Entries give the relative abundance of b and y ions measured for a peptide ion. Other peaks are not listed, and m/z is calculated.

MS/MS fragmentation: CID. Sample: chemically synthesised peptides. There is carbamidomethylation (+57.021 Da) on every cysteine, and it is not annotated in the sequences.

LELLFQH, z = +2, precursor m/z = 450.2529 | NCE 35
156.077 / 3 "y1"
243.134 / 60 "b2"
284.135 / 2 "y2"
329.190 / 3 "y5^2"
356.218 / 22 "b3"
431.204 / 31 "y3"
469.302 / 10 "b4"
544.288 / 29 "y4"
616.370 / 2 "b5"
657.372 / 100 "y5"
744.429 / 1 "b6"
786.414 / 4 "y6"

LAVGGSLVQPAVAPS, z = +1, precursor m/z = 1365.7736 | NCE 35
541.298 / 5 "y6"
598.356 / 2 "b7"
669.357 / 8 "y7"
697.424 / 8 "b8"
768.425 / 4 "y8"
825.483 / 35 "b9"
922.536 / 2 "b10"
993.573 / 9 "b11"
1082.584 / 4 "y12"
1092.641 / 63 "b12"
1163.678 / 100 "b13"
1181.652 / 3 "y13"
1260.731 / 5 "b14"

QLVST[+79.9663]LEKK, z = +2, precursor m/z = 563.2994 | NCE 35
242.150 / 31 "b2"
259.171 / 9 "y4^2"
275.208 / 100 "y2"
341.218 / 38 "b3"
349.678 / 16 "y5^2"
393.194 / 23 "y6^2"
404.250 / 22 "y3"
428.250 / 28 "b4"
442.728 / 33 "y7^2"
490.247 / 62 "b8^2"
499.270 / 81 "y8^2"
517.334 / 71 "y4"
609.264 / 12 "b5"
698.348 / 34 "y5"
722.348 / 17 "b6"
785.380 / 43 "y6"
851.391 / 23 "b7"
884.449 / 37 "y7"
979.486 / 36 "b8"
997.533 / 22 "y8"

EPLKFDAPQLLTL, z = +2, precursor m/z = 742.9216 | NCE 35
227.103 / 1 "b2"
233.150 / 11 "y2"
340.187 / 4 "b3"
346.234 / 6 "y3"
401.211 / 1 "b7^2"
459.318 / 5 "y4"
468.282 / 8 "b4"
513.766 / 2 "b9^2"
570.308 / 22 "b10^2"
573.332 / 4 "y10^2"
587.376 / 4 "y5"
615.350 / 6 "b5"
626.850 / 53 "b11^2"
629.874 / 6 "y11^2"
677.374 / 60 "b12^2"
678.400 / 24 "y12^2"
684.429 / 100 "y6"
730.377 / 6 "b6"
755.466 / 11 "y7"
801.414 / 24 "b7"
870.493 / 5 "y8"
898.467 / 2 "b8"
1017.562 / 10 "y9"
1026.526 / 8 "b9"
1139.609 / 12 "b10"
1145.656 / 5 "y10"
1252.694 / 18 "b11"